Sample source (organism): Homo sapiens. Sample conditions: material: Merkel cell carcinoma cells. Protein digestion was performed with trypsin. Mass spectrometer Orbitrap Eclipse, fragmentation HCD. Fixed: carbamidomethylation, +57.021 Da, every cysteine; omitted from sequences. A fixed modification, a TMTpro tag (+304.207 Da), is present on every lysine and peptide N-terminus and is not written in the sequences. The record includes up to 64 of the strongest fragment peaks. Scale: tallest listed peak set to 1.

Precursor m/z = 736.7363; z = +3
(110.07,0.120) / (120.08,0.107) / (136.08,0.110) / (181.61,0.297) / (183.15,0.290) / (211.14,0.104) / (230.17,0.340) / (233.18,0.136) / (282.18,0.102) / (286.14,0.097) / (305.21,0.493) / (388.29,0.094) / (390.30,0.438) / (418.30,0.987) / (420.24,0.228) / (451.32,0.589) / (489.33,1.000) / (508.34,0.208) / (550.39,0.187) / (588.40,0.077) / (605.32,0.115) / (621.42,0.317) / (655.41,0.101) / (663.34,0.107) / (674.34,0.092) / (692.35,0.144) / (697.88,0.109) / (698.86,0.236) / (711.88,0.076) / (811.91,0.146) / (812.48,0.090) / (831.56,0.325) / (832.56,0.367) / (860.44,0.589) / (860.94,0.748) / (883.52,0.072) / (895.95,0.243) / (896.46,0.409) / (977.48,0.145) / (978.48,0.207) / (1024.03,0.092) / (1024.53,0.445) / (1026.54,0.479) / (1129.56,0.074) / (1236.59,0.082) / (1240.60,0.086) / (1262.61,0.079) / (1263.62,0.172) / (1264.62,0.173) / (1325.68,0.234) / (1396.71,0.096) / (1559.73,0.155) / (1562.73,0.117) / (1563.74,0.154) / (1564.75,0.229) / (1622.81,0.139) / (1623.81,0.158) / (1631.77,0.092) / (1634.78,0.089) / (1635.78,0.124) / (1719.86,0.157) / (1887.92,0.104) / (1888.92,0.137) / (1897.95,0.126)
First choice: unidentified
Observed mass: 2207.187 Da